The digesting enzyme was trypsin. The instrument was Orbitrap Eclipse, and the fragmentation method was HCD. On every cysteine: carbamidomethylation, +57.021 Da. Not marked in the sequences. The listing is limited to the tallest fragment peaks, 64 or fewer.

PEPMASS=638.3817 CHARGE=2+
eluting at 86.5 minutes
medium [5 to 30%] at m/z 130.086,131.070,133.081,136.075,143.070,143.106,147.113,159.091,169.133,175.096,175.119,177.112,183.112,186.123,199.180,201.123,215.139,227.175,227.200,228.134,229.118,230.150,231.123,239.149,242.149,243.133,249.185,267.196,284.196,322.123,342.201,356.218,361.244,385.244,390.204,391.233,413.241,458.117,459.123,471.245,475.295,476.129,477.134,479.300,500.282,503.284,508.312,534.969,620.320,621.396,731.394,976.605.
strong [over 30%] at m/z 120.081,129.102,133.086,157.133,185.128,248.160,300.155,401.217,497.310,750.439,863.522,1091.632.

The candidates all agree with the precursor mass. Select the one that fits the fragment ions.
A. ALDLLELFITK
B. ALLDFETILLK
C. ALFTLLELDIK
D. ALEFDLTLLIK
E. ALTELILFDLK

The answer is A. Matches among the b and y ions: 12 for A, 5 for B, 3 for C, 3 for D and 3 for E.

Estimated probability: 99%
Annotated peaks: y1 +K (147.113), y2 +T (248.160), y3 +I (361.244), y4 +F (508.312), y5 +L (621.396), y6 +E (750.439), y7 +L (863.522), y8 +L (976.605), y9 +D (1091.632), b2 +AL (185.128), b3 +D (300.155), b4 +L (413.241), y1-H2O (129.102), y1-NH3 (130.086), y2-H2O (230.150), a2 (157.133), a4 (385.244), internal-LL-CO (199.180), internal-LD-CO (201.123), internal-IT (215.139), internal-LL (227.175), internal-LD (229.118), internal-LE (243.133), internal-LDL (342.201), internal-LLE (356.218), internal-ELF (390.204), internal-DLLE (471.245), internal-LELF (503.284), imm. F (120.081)